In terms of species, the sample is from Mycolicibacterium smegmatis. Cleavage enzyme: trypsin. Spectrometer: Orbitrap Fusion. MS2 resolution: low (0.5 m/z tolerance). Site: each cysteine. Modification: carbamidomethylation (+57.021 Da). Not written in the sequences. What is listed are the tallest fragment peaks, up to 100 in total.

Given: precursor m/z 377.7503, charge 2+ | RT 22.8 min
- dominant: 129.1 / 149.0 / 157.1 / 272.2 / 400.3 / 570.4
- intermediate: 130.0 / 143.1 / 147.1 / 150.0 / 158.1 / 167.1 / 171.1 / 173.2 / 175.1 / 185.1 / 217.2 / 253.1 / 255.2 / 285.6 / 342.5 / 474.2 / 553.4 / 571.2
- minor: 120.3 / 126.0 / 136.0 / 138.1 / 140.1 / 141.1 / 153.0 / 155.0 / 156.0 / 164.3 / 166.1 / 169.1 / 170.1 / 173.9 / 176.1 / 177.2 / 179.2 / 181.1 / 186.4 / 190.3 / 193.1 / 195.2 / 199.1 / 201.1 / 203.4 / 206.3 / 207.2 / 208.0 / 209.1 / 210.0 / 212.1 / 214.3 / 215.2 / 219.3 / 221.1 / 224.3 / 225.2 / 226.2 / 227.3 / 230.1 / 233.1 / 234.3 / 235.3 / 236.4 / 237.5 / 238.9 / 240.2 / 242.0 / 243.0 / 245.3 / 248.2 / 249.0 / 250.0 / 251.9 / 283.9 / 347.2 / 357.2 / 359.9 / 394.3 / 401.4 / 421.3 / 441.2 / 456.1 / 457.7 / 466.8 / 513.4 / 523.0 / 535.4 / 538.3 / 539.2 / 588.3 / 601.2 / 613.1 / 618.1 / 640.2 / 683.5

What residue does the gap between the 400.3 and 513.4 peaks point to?
They sit 113.1 apart, and that matches leucine or isoleucine (L/I) (residue mass 113.1).

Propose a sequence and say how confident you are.
ALGLKPR (prob. 99%)

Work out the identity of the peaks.
570.4 -> y5, 157.1 -> a2, 400.3 -> y3, 272.2 -> y2, 285.6 -> y5^2+, 342.5 -> y6^2+, 571.2 -> y5 isotope, 175.1 -> y1, 185.1 -> b2, 255.2 -> y2-NH3, 553.4 -> y5-NH3, 167.1 -> b2-H2O, 513.4 -> y4, 401.4 -> y3 isotope, 683.5 -> y6, 214.3 -> a3

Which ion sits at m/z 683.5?
At m/z 683.5: y6, corresponding to the last 6 residues (LGLKPR), charge 1+.

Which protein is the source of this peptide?
Acetyl-CoA acetyltransferase FadA5 (fadA5, I7FTS0), residues 261 to 267.

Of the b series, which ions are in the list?
b2.

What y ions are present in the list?
y1, y2, y3, y4, y5 and y6.